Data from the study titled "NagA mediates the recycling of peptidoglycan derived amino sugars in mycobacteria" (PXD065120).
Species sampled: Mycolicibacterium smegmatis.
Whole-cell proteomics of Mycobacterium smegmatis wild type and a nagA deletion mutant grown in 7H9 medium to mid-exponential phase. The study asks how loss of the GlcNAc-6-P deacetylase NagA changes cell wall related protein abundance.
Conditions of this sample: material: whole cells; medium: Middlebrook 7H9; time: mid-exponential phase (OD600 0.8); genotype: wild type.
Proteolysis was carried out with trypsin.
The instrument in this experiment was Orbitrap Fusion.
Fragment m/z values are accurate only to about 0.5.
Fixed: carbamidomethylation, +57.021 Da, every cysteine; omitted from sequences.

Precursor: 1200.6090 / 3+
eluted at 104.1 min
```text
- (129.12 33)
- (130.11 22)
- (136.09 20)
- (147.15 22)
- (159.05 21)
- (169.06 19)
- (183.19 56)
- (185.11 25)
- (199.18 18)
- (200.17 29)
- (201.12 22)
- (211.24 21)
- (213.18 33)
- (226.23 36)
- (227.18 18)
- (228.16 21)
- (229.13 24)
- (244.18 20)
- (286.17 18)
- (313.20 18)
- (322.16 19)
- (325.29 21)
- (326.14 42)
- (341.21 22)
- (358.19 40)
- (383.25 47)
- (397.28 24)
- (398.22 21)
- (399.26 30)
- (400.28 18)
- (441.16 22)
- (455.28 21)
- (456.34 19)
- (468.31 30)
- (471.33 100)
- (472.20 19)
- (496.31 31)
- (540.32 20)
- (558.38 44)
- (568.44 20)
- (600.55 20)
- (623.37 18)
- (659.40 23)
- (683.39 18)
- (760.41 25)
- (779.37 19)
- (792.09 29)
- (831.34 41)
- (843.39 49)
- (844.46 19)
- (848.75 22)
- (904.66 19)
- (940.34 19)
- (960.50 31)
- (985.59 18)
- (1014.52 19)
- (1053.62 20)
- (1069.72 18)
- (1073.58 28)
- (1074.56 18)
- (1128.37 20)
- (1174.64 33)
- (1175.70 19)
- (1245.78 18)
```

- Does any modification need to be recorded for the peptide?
  Yes, specifically oxidation on M10 and oxidation on M22.

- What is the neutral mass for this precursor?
  Multiplying (m/z − 1.00728) by 3 gives a neutral mass of 3598.805 Da.

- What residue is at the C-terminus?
  Lysine (K)

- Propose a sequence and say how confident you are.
  WAEVHGYPLM(ox)PIDGILVGTAAM(ox)ATLEATTSPQVK, high

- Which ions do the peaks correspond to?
  y1-H2O 129.12
immonium Y 136.09
y1 147.15
immonium W 159.05
y2-H2O 228.16
y2-NH3 229.13
b4-H2O 468.31
y4 471.33
y4 iso1 472.20
y5-H2O 540.32
y5 558.38
b5 or y12^2 623.37
y6 659.40
y7 760.41
b14^2 792.09
y8 831.34
b7 843.39
b7 iso1 844.46
b8 940.34
y9 960.50
b9 1053.62
y10 1073.58
y10 iso1 1074.56
y11 1174.64
y11 iso1 1175.70
y12 1245.78

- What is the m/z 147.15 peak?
  m/z 147.15: y1, the last residue (K), charge 1+.

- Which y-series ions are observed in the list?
  y1, y4, y5, y6, y7, y8, y9, y10, y11 and y12.

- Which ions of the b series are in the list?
  b7, b8, b9 and b14.